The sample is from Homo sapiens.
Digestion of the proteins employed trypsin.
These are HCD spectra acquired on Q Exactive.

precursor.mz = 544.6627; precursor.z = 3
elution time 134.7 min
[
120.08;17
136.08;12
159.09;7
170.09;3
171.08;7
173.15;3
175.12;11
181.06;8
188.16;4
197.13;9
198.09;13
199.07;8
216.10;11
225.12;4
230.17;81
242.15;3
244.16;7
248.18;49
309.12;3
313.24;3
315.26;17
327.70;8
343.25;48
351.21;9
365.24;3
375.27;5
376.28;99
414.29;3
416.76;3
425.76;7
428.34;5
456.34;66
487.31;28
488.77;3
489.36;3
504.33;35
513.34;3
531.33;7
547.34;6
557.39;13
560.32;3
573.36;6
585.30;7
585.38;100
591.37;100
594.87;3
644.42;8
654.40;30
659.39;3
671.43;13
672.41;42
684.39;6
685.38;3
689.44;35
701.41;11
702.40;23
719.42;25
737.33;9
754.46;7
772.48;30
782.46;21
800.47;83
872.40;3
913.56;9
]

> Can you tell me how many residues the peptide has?
The peptide has 10 residues.

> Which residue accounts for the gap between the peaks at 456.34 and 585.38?
Delta = 129.04; match: glutamate (E) (residue mass 129.04).

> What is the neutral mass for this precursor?
That works out to 1630.966 Da: (m/z − 1.00728) × 3.

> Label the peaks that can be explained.
376.28 (y1+); 504.33 (y2+); 591.37 (y3+); 719.42 (y4+); 416.76 (y5++); 343.25 (b1+); 456.34 (b2+); 585.38 (b3+); 672.41 (b4+); 800.47 (b5+); 913.56 (b6+); 487.31 (y2-NH3+); 244.16 (y2-NH3++); 573.36 (y3-H2O+); 701.41 (y4-H2O+); 702.40 (y4-NH3+); 351.21 (y4-H2O++); 654.40 (b4-H2O+); 782.46 (b5-H2O+); 315.26 (a1+); 428.34 (a2+); 557.39 (a3+); 644.42 (a4+); 772.48 (a5+); 198.09 (internal SQ-H2O); 216.10 (internal SQ); 242.15 (internal QL); 230.17 (whole tag)

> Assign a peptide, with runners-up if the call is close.
[+229.1629]-LLESQLQSQK[+229.1629]
Assignment confidence: very high
Next best: none in contention

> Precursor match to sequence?
theoretical_mz=544.6626; error=+0.2 ppm.

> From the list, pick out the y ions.
y1, y2, y3, y4 and y5.

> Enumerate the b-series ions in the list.
b1, b2, b3, b4, b5 and b6.

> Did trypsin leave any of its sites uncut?
Zero.